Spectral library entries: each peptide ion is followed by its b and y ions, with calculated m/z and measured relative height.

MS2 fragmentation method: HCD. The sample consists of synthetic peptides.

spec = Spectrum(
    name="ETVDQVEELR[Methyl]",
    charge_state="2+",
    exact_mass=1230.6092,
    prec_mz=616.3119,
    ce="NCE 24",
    x=np.array([189.135,231.098,302.219,330.166,394.219,431.261,445.193,451.733,501.267,551.791,560.304,573.251,659.372,672.320,787.431,801.362,902.458,1001.526]),
    abundance=np.array([130,190,150,50,80,230,60,100,210,60,999,70,729,70,290,20,789,320]),
    assignment=["y1","b2","y2","b3","y6++","y3","b4","y7++","y8++","y9++","y4","b5","y5","b6","y6","b7","y7","y8"]
)

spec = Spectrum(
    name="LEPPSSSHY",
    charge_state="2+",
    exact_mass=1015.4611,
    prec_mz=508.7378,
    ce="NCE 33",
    x=np.array([182.081,243.134,319.140,339.148,387.674,406.172,493.204,580.236,677.289,774.342]),
    abundance=np.array([100,140,60,220,999,20,30,110,450,430]),
    assignment=["y1","b2","y2","y6++","y7++","y3","y4","y5","y6","y7"]
)

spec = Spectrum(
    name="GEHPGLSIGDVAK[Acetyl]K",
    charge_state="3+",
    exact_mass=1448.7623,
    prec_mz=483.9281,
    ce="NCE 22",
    x=np.array([147.113,187.071,244.166,301.679,317.218,324.130,330.190,339.664,386.732,388.255,396.206,424.717,430.248,482.230,487.324,531.764,563.827,591.289,602.351,659.372,678.321,772.456,791.405,848.426,859.488,963.453]),
    abundance=np.array([30,10,70,30,60,30,180,70,130,380,100,60,30,90,220,50,10,100,250,999,490,40,130,40,10,90]),
    assignment=["y1","b2","y4++","y5++","y2","b3","y6++","b7++","y7++","y3","b8++","b9++","y8++","b10++","y4","b11++","y11++","b6","y5","y6","b7","y7","b8","b9","y8","b10"]
)

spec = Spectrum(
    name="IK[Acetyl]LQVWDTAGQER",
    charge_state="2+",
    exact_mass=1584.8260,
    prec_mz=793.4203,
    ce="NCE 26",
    x=np.array([175.119,284.197,304.162,397.281,432.220,489.242,525.340,560.279,595.283,624.408,651.826,661.326,736.878,776.353,810.487,925.514,962.433,1061.501,1097.599,1189.560,1302.644,1411.722,1472.749]),
    abundance=np.array([50,979,40,709,30,140,200,90,30,230,30,210,90,340,70,20,999,519,20,579,879,20,20]),
    assignment=["y1","b2","y2","b3","y3","y4","b4","y5","y10++","b5","y11++","y6","y12++","y7","b6","b7","y8","y9","b9","y10","y11","b12","y12"]
)

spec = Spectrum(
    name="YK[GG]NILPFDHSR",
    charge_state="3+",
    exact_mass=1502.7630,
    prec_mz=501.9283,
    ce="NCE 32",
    x=np.array([136.074,175.119,200.109,257.622,262.151,331.156,379.683,399.210,406.208,436.225,514.237,520.251,633.336,661.305,746.420,758.358,871.442]),
    abundance=np.array([120,50,20,20,30,20,270,270,50,30,180,140,320,200,60,999,70]),
    assignment=["imm(Y)","y1","y3++","y4++","y2","y5++","y6++","y3","b2","y7++","y4","b3","b4","y5","b5","y6","y7"]
)

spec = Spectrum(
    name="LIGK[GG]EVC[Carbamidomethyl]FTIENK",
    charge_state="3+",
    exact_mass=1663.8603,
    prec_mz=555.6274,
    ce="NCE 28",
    x=np.array([147.113,227.175,261.156,284.197,302.669,376.203,377.727,390.198,456.218,457.742,503.282,505.752,526.335,531.276,581.800,604.330,655.377,691.343,719.853,751.398,754.446,776.395,911.429,914.476,1010.498,1061.545,1139.540,1162.593]),
    abundance=np.array([50,310,220,20,30,30,40,220,90,30,240,10,20,10,10,460,70,180,999,450,110,270,330,70,150,20,210,20]),
    assignment=["y1","b2","y2","b3","y5++","y6++","b6++","y3","y7++","b7++","y4","y8++","b4","b8++","b9++","y5","b5","y10++","y11++","y6","b6","y12++","y7","b7","y8","b8","y9","b9"]
)

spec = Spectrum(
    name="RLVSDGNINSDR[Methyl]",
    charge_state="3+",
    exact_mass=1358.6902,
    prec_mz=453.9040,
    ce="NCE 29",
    x=np.array([189.135,270.192,286.164,304.162,309.664,369.261,391.194,428.238,456.293,505.237,571.320,618.321,628.341,732.363,742.384,855.468]),
    abundance=np.array([220,90,10,50,10,290,410,60,100,999,280,150,320,10,979,50]),
    assignment=["y1","b2","b5++","y2","y5++","b3","y3","b8++","b4","y4","b5","y5","b6","y6","b7","b8"]
)

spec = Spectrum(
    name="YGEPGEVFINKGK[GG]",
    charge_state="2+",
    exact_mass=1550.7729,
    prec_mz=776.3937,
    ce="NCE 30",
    x=np.array([221.092,261.156,318.177,350.135,446.272,447.187,560.315,601.830,633.251,673.399,732.320,820.468,919.536,1048.579,1105.600,1202.653]),
    abundance=np.array([320,100,140,170,190,30,390,999,100,310,90,609,270,70,140,330]),
    assignment=["b2","y1","y2","b3","y3","b4","y4","y10++","b6","y5","b7","y6","y7","y8","y9","y10"]
)

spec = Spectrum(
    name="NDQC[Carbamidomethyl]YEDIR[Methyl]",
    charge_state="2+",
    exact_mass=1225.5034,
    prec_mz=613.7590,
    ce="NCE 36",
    x=np.array([189.135,230.077,302.219,358.136,417.246,546.288,709.352,869.382,997.441,1112.468]),
    abundance=np.array([210,140,999,130,160,210,390,400,90,20]),
    assignment=["y1","b2","y2","b3","y3","y4","y5","y6","y7","y8"]
)

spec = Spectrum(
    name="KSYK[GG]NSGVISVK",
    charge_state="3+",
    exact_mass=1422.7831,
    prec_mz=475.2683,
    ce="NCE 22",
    x=np.array([147.113,216.134,223.652,246.181,273.186,301.697,311.171,333.213,345.213,368.193,379.198,402.235,411.709,440.220,446.297,489.754,523.304,545.366,589.812,602.387,604.835,621.336,639.346,648.351,689.419,735.378,803.462,822.410,879.432,978.500]),
    abundance=np.array([90,60,40,40,40,20,250,210,120,220,120,50,410,140,809,230,130,300,30,999,60,120,150,240,380,90,180,20,40,40]),
    assignment=["y1","b2","y4++","y2","y5++","y6++","b4++","y3","y7++","b5++","b3","y8++","b6++","b7++","y4","b8++","y9++","y5","b10++","y6","y10++","b4","b11++","y11++","y7","b5","y8","b6","b7","b8"]
)

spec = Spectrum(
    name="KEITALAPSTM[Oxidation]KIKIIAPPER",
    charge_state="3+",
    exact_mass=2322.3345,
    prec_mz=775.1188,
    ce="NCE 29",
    x=np.array([175.119,258.145,371.229,498.267,543.314,569.304,656.398,682.388,727.435,795.472,798.961,834.479,923.567,977.064]),
    abundance=np.array([999,250,500,749,250,500,500,500,500,500,749,500,500,250]),
    assignment=["y1","b2","b3","y4","b5","y5","b6","y6","b7","y7","y14++","y15++","y8","y18++"]
)